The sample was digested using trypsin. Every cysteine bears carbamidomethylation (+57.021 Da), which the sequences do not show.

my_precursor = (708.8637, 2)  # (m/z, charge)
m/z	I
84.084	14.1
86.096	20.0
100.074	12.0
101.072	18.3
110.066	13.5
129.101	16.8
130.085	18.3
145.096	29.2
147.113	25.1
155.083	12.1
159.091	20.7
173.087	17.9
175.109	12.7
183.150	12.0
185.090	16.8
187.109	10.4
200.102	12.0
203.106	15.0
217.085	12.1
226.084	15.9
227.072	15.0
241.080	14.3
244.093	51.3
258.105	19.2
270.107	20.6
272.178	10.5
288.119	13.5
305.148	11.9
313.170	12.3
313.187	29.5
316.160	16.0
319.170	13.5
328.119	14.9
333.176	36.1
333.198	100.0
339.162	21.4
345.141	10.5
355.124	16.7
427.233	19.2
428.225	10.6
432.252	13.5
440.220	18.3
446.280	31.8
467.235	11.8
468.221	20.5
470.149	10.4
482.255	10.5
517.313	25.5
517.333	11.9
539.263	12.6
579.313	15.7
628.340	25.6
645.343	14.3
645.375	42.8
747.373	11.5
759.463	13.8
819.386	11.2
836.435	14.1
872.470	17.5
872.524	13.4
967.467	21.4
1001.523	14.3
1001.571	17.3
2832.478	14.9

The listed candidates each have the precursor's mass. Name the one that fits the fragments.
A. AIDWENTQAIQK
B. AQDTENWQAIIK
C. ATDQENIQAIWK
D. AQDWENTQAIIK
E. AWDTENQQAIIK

Option C: ATDQENIQAIWK. Matched b and y fragment ions: 1 for A, 4 for B, 9 for C, 2 for D and 1 for E.

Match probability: 0.99
Peak identities:
86.10: imm. L/I
101.07: imm. Q
129.10: y1-H2O+
130.09: y1-NH3+
145.10: a2+
147.11: y1+
155.08: b2-H2O+
159.09: imm. W
173.09: b2+
270.11: b3-H2O+
288.12: b3+
313.19: int(IQA)
316.16: y2-NH3+
333.20: y2+
345.14: int(TDQ)
427.23: int(NIQA)
428.23: y7-NH3++
446.28: y3+
517.31: y4+
628.34: y5-NH3+
645.38: y5+
872.52: y7+
1001.52: y8+